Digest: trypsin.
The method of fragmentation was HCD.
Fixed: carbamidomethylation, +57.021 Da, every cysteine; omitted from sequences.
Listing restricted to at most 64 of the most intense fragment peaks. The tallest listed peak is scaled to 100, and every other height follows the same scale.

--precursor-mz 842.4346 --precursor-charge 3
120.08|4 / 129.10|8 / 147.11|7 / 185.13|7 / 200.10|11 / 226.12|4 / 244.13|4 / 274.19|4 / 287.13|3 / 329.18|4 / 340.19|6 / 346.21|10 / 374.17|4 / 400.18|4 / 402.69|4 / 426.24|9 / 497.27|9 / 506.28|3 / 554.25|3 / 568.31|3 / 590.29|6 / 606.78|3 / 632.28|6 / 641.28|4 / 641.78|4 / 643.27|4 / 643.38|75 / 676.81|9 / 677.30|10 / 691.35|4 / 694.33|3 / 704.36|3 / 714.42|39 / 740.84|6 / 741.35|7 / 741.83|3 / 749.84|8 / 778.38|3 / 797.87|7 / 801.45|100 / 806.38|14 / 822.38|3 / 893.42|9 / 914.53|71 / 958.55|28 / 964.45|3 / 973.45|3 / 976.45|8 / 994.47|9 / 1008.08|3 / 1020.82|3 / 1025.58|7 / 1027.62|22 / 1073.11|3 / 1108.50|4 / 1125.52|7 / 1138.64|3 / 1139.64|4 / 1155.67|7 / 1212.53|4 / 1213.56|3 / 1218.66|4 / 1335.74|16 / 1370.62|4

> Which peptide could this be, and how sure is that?
DKAFQTMATMSSAQLISAPSLQAK
Conf.: confident, 99%

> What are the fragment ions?
120.08 immonium F; 129.10 y(1)-H2O+; 147.11 y(1)+; 200.10 AQ internal; 226.12 b(2)-H2O+; 244.13 b(2)+; 287.13 b(5)-NH3++; 329.18 y(3)-NH3+; 346.21 y(3)+; 374.17 SSAQ internal; 402.69 b(7)-H2O++; 426.24 PSLQ internal; 497.27 PSLQA internal; 554.25 b(10)-H2O++; 590.29 b(5)+; 606.78 b(11)++; 641.28 b(12)-H2O++; 641.78 b(12)-NH3++; 643.38 y(6)+; 676.81 b(13)-H2O++; 677.30 b(13)-NH3++; 691.35 b(6)+; 714.42 y(7)+; 740.84 b(14)-H2O++; 741.35 b(14)-H2O++ isotope; 749.84 b(14)++; 797.87 b(15)-NH3++; 801.45 y(8)+; 806.38 b(15)++; 822.38 b(7)+; 893.42 b(8)+; 914.53 y(9)+; 976.45 b(9)-H2O+; 994.47 b(9)+; 1027.62 y(10)+; 1125.52 b(10)+; 1138.64 y(11)-NH3+; 1139.64 y(11)-NH3+ isotope; 1155.67 y(11)+; 1212.53 b(11)+; 1370.62 b(13)+

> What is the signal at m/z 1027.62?
It is y(10)+ at m/z 1027.62: the last 10 residues (LISAPSLQAK), charge 1+.